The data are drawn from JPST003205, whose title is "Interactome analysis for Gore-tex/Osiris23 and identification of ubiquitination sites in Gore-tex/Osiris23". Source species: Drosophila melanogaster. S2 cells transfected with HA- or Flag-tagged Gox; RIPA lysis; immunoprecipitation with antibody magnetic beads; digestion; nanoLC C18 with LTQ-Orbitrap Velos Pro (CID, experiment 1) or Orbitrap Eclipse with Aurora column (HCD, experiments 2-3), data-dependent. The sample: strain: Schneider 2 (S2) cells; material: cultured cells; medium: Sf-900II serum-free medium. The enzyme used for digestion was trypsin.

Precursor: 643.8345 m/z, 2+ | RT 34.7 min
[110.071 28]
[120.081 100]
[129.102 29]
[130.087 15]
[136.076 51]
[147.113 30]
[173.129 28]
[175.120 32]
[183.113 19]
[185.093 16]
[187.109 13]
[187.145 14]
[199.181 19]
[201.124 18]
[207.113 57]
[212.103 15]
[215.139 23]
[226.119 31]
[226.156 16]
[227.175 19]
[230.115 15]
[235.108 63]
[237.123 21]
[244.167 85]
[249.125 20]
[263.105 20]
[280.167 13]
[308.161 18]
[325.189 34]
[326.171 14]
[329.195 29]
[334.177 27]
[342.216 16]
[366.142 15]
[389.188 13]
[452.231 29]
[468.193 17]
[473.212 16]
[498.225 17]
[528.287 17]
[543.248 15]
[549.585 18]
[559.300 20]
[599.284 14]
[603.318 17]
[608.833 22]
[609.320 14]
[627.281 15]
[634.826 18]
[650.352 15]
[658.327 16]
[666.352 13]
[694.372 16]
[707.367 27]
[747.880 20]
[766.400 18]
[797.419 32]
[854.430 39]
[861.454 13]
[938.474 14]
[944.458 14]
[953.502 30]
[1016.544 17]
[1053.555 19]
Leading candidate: SFVVFAATSTEK 90%
Matched intensity: 28% | Bonds covered: 5 of 11 | Source protein: Pleckstrin homology domain-containing family F member 1 homolog (rush, O76902) | Neutral mass: 1285.654 Da | Residues whose order the peaks leave open: S1-F2, A6-E11
Matched peaks: y1 at 147.113 | y7 at 707.367 | y8 at 854.430 | y9 at 953.502 | b2 at 235.108 | b3 at 334.177 | y1-H2O at 129.102 | y1-NH3 at 130.087 | a2 at 207.113 | precursor-H2O^2 at 634.826 | imm(F) at 120.081